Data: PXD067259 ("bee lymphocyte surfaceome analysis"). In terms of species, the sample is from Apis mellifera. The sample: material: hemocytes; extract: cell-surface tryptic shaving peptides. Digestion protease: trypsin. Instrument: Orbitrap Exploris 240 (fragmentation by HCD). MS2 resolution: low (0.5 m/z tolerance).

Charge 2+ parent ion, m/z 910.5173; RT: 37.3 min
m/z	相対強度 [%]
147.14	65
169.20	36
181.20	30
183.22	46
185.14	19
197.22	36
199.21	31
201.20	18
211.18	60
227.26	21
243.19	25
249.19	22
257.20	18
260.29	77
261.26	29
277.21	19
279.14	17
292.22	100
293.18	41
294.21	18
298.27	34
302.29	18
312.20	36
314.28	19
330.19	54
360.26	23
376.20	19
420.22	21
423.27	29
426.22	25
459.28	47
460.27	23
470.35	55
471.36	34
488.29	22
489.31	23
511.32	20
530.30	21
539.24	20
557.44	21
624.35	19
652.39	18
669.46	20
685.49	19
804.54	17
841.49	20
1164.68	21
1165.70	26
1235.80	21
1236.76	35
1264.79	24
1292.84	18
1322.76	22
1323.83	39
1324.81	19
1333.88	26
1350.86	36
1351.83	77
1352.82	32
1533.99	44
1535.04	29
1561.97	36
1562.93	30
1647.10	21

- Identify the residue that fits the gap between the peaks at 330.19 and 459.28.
  Between the peaks lies a gap of 129.09, matching glutamate (E), for which the residue mass is 129.04.

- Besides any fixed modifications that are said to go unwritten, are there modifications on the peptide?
  Yes, specifically acetylation on the N-terminus.

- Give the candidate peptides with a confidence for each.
  [Acetyl]-SSLEAGPRPVQVSPLIK
P(correct): 99%

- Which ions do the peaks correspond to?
  147.14 -> y1, 260.29 -> y2, 470.35 -> y4, 557.44 -> y5, 330.19 -> b3, 459.28 -> b4, 530.30 -> b5, 1164.68 -> b11, 1350.86 -> b13, 243.19 -> y2-NH3, 199.21 -> b2-H2O, 312.20 -> b3-H2O, 302.29 -> a3, 1322.76 -> a13

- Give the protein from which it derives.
  ATP synthase F(0) complex subunit e, mitochondrial (551861, A0A7M7RB51), residues 2 to 18.